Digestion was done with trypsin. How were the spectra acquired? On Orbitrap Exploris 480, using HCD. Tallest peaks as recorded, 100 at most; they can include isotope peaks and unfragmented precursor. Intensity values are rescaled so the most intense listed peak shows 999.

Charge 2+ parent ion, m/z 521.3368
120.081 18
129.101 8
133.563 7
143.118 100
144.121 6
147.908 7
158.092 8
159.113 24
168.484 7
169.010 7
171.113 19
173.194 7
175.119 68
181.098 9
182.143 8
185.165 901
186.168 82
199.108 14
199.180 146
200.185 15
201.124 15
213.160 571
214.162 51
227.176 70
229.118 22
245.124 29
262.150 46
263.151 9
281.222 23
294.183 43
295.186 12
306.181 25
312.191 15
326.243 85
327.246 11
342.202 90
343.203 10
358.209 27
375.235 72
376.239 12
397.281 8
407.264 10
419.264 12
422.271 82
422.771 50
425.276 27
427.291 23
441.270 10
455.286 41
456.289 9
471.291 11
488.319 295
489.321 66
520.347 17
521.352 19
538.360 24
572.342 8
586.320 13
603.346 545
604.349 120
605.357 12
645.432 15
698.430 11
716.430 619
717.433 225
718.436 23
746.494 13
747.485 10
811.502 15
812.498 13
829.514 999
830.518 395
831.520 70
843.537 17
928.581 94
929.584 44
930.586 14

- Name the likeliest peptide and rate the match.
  {"LVILDILSR": 0.99}

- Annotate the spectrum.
  158.092 = y(1)-NH3, 175.119 = y(1), 185.165 = a(2), 186.168 = a(2) iso1, 199.180 = int. IL-CO, 200.185 = int. IL-CO iso1, 201.124 = int. LS, 213.160 = b(2), 214.162 = b(2) iso1, 227.176 = int. IL, 229.118 = int. LD, 245.124 = y(2)-NH3, 262.150 = y(2), 263.151 = y(2) iso1, 326.243 = b(3), 327.246 = b(3) iso1, 342.202 = int. ILD, 343.203 = int. ILD iso1, 358.209 = y(3)-NH3, 375.235 = y(3), 376.239 = y(3) iso1, 441.270 = int. VILD, 455.286 = int. ILDI, 456.289 = int. ILDI iso1, 471.291 = y(4)-NH3, 488.319 = y(4), 489.321 = y(4) iso1, 586.320 = y(5)-NH3, 603.346 = y(5), 604.349 = y(5) iso1, 605.357 = y(5) iso2, 716.430 = y(6), 717.433 = y(6) iso1, 718.436 = y(6) iso2, 811.502 = y(7)-H2O, 812.498 = y(7)-H2O iso1, 829.514 = y(7), 830.518 = y(7) iso1, 831.520 = y(7) iso2, 928.581 = y(8), 929.584 = y(8) iso1, 930.586 = y(8) iso2

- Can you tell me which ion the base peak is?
  Assignment for m/z 829.514: y(7), i.e. the last 7 residues (ILDILSR), charge 1+.